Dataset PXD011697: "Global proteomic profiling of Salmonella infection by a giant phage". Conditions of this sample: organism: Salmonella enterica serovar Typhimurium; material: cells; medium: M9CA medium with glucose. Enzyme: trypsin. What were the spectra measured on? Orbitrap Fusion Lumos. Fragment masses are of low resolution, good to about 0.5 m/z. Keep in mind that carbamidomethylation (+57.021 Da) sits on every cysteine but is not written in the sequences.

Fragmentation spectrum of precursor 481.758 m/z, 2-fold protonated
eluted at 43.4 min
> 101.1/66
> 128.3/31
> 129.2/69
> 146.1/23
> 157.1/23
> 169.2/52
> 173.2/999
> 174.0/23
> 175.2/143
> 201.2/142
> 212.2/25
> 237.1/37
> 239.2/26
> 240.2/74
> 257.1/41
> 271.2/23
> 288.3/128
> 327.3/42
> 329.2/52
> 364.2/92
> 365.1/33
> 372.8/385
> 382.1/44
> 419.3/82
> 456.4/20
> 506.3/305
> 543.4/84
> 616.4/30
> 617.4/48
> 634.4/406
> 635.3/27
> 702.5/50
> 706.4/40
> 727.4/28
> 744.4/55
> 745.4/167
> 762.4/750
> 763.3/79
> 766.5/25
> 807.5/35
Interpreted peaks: 175.2 -> y1; 288.3 -> y2; 419.3 -> y3; 506.3 -> y4; 634.4 -> y5; 762.4 -> y6; 201.2 -> b2; 329.2 -> b3; 157.1 -> y1-H2O; 271.2 -> y2-NH3; 616.4 -> y5-H2O; 617.4 -> y5-NH3; 744.4 -> y6-H2O; 745.4 -> y6-NH3; 372.8 -> y6-H2O 2+; 173.2 -> a2; 635.3 -> y5 isotope; 763.3 -> y6 isotope
Peptide call: SIQQSMLR
Confidence: very strong
Modifications: none
Theoretical neutral mass: 961.5015 Da
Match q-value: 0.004
Precursor neutral mass: 961.501 Da